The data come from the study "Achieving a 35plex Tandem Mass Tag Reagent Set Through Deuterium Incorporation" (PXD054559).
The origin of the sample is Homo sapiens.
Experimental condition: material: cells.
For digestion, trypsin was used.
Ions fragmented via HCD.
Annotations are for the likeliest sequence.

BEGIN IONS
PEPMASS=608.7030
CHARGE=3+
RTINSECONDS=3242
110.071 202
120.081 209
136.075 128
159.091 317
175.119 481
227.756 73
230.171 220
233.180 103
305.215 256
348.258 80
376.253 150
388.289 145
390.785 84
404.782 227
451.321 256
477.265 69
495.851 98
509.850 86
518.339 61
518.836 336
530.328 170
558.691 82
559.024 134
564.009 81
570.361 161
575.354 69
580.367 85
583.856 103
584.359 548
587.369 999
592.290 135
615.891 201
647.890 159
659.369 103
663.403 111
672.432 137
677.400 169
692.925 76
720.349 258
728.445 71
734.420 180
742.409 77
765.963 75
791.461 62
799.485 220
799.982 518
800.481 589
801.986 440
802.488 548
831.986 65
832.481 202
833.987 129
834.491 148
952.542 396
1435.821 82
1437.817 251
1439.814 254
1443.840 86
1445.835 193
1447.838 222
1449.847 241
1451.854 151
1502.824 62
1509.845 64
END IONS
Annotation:
- y1, 175.12
- y4, 530.33
- y5, 659.37
- b1, 376.25
- b2++, 404.78
- b4++, 509.85
- b6++, 647.89
- y6-CH4SO, 742.41
- y8-CH4SO, 952.54
- a1, 348.26
- precursor-CH4SO+++, 587.37
- whole tag, 305.22
ID: (+304.21)-AK(+304.21)PLM(+15.99)ELIER
Match confidence: probable, 90%
Not ruled out: none close
Mods: a TMTpro tag on the N-terminus, a TMTpro tag on K2 and oxidation on M5
Chemical formula: C69[13C]14H144N16[15N]4O22S
Calculated monoisotopic mass: 1823.0836 Da
Share of listed intensity explained: 25%
Bond coverage: 6 of 9
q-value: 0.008
Precursor neutral mass: 1823.087 Da